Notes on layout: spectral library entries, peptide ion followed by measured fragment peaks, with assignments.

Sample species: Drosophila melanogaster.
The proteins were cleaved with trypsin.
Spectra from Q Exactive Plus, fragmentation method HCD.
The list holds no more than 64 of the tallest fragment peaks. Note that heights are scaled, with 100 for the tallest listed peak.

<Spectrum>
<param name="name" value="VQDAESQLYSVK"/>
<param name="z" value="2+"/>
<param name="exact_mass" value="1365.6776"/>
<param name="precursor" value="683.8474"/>
<x>96.2766 101.0714 102.0554 117.1026 120.0811 129.1025 130.0865 136.0758 137.1165 141.1023 147.1129 155.1271 157.1337 159.0766 169.0974 175.1191 185.1285 189.0871 200.1396 201.1236 211.1078 216.0981 217.0821 226.1643 228.1344 229.1186 240.1343 246.1814 287.1351 311.1395 311.1713 315.1664 333.2134 343.1615 381.1768 382.2093 386.2035 400.2192 433.7488 471.2925 481.2771 499.2880 584.3046 600.3080 600.6424 625.3068 641.3339 674.3394 744.3746 744.8755 772.3995 824.4545 865.4873 866.4901 899.4571 899.9575 900.4577 929.4208 953.4949 964.5558 965.5594 1024.5325 1139.5579 1180.6495</x>
<int>5 8 5 15 6 21 6 7 7 8 12 6 13 6 14 10 22 6 5 5 12 31 10 6 26 8 14 5 6 5 7 11 6 8 6 9 9 11 5 7 5 9 7 5 6 7 5 6 7 8 9 10 66 100 7 8 13 6 7 7 16 7 31 8</int>
<label>"" "imm Q" "imm E" "" "" "y1-H2O" "y1-NH3" "imm Y" "" "" "y1" "" "" "" "" "" "" "" "a2" "" "b2-NH3" "" "" "" "b2" "" "" "y2" "" "" "" "a3" "y3" "b3" "" "" "" "" "" "" "" "" "" "" "" "y11-H2O^2" "" "" "" "" "" "y7" "" "" "" "" "" "" "y8" "" "" "y9" "y10" ""</label>
</Spectrum>
Estimated probability: 99%

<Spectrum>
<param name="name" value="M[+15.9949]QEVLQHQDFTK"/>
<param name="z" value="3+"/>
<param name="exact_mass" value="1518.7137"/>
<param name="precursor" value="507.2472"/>
<x>110.0718 120.0813 129.1026 130.0866 136.0760 137.1169 147.1131 155.0818 157.1337 165.0695 167.0453 173.1288 185.1286 185.1651 199.1806 201.1235 212.1032 213.1597 229.1185 248.1612 259.0751 276.1017 296.0881 298.2132 388.1910 394.6990 395.2294 405.1433 421.7119 443.2145 443.7070 452.2219 465.2179 474.2339 480.2386 485.9129 491.2421 495.5666 495.9008 501.2405 501.5702 503.7462 504.2144 510.2557 531.2549 558.2963 613.8123 615.2814 622.8185 638.3148 669.8233 671.3658 677.8410 678.3351 691.8416 692.3408 714.3517 745.3932 775.3737 785.4069 788.3908 827.4350 898.4792 903.4295</x>
<int>37 18 61 31 13 14 49 32 32 43 13 15 51 23 18 25 12 10 11 20 10 24 26 18 23 41 22 14 19 13 28 10 14 29 21 100 10 21 25 12 15 10 11 14 11 57 30 39 49 28 11 14 12 51 13 17 36 23 44 17 12 42 13 12</int>
<label>"imm H" "imm F" "y1-H2O" "y1-NH3" "" "" "y1" "" "" "" "" "" "" "int(VL-CO)" "" "int(EV-CO)" "b2-CH4SO" "int(VL)" "int(EV)" "y2" "b2-NH3" "b2" "" "" "y6^2" "" "y3" "b3" "" "y7-H2O^2" "y7-NH3^2" "y7^2" "" "" "" "prec-CH4SO^3" "" "" "" "prec-H2O^3" "prec-NH3^3" "" "b4" "y4" "" "y9^2" "y10-H2O^2" "" "y10^2" "y5" "" "" "y11-H2O^2" "y11-NH3^2" "" "" "" "" "y6" "" "" "" "" "y7"</label>
</Spectrum>
Estimated probability: 99%